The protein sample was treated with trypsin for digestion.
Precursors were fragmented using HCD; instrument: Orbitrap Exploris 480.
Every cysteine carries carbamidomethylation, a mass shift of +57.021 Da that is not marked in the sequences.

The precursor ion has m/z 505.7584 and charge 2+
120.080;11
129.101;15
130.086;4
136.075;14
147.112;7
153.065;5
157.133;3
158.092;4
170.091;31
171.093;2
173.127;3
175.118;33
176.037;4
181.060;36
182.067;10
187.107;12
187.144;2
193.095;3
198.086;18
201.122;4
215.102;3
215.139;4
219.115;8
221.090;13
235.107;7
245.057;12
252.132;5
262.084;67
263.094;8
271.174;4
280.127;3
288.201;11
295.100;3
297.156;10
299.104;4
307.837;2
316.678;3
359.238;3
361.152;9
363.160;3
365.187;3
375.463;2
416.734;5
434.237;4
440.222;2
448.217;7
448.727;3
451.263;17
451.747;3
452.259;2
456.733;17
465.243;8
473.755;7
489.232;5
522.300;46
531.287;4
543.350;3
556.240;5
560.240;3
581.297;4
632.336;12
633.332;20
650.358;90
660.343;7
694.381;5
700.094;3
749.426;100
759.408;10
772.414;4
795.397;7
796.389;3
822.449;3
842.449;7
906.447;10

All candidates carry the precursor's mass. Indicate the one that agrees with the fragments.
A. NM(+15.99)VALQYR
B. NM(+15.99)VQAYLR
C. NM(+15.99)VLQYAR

B fits best.

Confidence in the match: 0.99
Peak labels: 136.075 Y immonium | 158.092 y1-NH3+ | 175.118 y1+ | 198.086 b2-CH4SO+ | 235.107 int(AY) | 245.057 b2-NH3+ | 262.084 b2+ | 271.174 y2-NH3+ | 288.201 y2+ | 297.156 b3-CH4SO+ | 361.152 b3+ | 434.237 y3-NH3+ | 440.222 y7-NH3++ | 451.263 y3+ | 473.755 precursor-CH4SO++ | 522.300 y4+ | 560.240 b5+ | 633.332 y5-NH3+ | 650.358 y5+ | 749.426 y6+